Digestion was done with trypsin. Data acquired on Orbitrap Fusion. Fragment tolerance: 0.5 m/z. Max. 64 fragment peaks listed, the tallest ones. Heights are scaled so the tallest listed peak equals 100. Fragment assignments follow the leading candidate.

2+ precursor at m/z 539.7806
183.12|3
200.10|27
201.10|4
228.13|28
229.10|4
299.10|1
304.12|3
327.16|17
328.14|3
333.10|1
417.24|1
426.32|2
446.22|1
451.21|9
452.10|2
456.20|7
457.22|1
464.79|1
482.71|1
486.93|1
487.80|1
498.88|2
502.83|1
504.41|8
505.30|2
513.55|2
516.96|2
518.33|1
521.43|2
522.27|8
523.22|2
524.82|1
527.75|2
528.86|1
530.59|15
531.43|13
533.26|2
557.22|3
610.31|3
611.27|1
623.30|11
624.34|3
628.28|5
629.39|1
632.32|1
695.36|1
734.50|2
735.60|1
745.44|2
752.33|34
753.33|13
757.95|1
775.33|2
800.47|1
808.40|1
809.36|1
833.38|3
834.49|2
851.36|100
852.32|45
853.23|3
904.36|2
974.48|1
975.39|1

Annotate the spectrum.
y2 +ER = 304.12; y3 +F = 451.21; y4 +A = 522.27; y5 +T = 623.30; y6 +E = 752.33; y7 +V = 851.36; b2 +NI = 228.13; b3 +V = 327.16; b4 +E = 456.20; b5 +T = 557.22; b6 +A = 628.28; b8 +FE = 904.36; y7-H2O = 833.38; b6-H2O = 610.31; a2 = 200.10; parent-H2O++ = 530.59; y3 iso1 = 452.10; b4 iso1 = 457.22; y4 iso1 = 523.22; y5 iso1 = 624.34; b6 iso1 = 629.39; y6 iso1 = 753.33; y7-H2O iso1 = 834.49; y7 iso1 = 852.32

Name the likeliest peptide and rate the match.
NIVETAFER
Match probability: 99%

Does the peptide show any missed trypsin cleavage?
Count: 0.